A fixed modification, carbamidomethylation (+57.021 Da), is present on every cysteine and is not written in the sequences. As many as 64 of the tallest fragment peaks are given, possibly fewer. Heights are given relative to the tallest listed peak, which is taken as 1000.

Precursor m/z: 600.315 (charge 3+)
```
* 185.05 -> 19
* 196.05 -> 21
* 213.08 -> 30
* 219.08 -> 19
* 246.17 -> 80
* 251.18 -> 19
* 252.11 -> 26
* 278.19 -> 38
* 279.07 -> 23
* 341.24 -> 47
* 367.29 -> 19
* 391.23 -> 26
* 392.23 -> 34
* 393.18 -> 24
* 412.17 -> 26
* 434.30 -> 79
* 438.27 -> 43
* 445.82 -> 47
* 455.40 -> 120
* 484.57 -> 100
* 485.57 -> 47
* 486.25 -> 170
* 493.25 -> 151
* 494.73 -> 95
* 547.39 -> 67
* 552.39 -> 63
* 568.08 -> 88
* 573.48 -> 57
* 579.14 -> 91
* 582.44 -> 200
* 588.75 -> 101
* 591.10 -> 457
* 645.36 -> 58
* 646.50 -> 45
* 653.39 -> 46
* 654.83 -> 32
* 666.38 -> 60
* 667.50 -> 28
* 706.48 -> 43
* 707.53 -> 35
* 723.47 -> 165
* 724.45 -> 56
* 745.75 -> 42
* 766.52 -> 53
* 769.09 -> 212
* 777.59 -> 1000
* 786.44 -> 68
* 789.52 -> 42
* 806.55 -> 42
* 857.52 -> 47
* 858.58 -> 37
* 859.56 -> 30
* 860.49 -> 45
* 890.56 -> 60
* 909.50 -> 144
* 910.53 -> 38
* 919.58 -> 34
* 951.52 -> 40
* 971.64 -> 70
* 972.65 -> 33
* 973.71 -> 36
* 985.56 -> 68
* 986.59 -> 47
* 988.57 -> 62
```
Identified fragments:
| m/z | ion |
|---|---|
| 438.27 | y3 |
| 552.39 | y4 |
| 666.38 | y5 |
| 723.47 | y6 |
| 909.50 | y7 |
| 455.40 | y7^2 |
| 777.59 | y13^2 |
| 246.17 | b2 |
| 890.56 | b8 |
| 445.82 | b8^2 |
| 667.50 | y5 iso1 |
| 724.45 | y6 iso1 |
| 910.53 | y7 iso1 |
Interpretation: LK[+4.0251]PGTM[+15.9949]IEWGNNWAR[+6.0201]
Confidence: 98%
Lower-ranked matches: none
Mods: a SILAC label on K2, oxidation on M6 and a heavy SILAC label on R15 | Monoisotopic mass: 1797.9230 Da | Bonds covered: 6 of 14 | From protein: Protein NipSnap homolog 1 (NIPSNAP1, Q9BPW8) | Residues: 192-206 | Organism: Homo sapiens | Residues the ladder does not order: L1-K2, P3-E8, W13-R15

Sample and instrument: The specimen is from Homo sapiens. Sample conditions: strain: Flp-In T-REx 293; material: cells; time: 3 h induction. Enzymatic digestion was performed using trypsin. The data come from LTQ Orbitrap Elite. The fragment scans are low resolution (about ±0.5 m/z).